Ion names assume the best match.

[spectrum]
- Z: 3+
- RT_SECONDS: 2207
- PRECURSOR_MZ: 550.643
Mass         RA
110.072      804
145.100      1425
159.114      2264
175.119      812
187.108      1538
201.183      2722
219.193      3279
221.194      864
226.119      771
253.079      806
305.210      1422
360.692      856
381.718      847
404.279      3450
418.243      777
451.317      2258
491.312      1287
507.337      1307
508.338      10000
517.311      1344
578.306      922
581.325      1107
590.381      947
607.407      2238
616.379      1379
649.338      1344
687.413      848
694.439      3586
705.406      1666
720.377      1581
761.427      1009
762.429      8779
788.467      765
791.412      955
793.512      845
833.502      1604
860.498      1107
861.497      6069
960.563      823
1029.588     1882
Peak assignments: y1 = 175.119 | tag ion = 305.210 | y4 = 418.243 | y5 = 517.311 | b3 = 578.306 | y6 = 616.379 | b4 = 649.338 | y7 = 687.413 | b5 = 720.377 | y8 = 788.467 | b6 = 791.412
Assignment: [iTRAQ8plex]-GSEAAAATAVVAATR
Confidence: fairly confident, 90%
Formula: C62[13C]7H120N21[15N]O24; Calculated monoisotopic mass: 1648.9051 Da; Backbone bonds with an ion: 10 of 14; Organism: Penaeus vannamei; Observed mass: 1648.907 Da; Stretches of unproven order: G1-E3, A12-T14

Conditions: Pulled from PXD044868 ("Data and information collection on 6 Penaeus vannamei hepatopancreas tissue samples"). The sample material stems from Penaeus vannamei. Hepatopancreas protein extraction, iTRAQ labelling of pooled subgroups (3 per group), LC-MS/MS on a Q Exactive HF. The sample: material: hepatopancreas; treatment: white spot syndrome virus infection; time: 12 h post infection. Digestion was done with trypsin. Analysis was carried out on Q Exactive HF.